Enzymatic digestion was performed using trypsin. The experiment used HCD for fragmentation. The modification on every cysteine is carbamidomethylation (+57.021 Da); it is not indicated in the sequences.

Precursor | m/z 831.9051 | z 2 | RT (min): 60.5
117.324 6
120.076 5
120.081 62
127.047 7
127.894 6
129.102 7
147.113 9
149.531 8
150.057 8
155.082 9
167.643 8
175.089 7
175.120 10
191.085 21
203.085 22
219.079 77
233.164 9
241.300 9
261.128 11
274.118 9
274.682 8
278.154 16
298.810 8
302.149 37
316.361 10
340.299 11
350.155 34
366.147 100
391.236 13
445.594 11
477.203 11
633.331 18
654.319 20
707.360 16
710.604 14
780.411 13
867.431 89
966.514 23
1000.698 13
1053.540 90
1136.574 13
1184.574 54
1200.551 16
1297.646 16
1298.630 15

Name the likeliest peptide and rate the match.
M[Oxidation]AFLMSVSFNQLMK
Conf.: firm

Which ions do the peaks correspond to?
147.113 (y1), 278.154 (y2), 391.236 (y3), 633.331 (y5), 780.411 (y6), 867.431 (y7), 966.514 (y8), 1053.540 (y9), 1184.574 (y10), 1297.646 (y11), 219.079 (b2), 366.147 (b3), 129.102 (y1-H2O), 261.128 (y2-NH3), 155.082 (b2-CH4SO), 302.149 (b3-CH4SO), 191.085 (a2), 120.081 (imm(F))

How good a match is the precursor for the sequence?
theoretical_mz=831.9062; error=-1.4 ppm.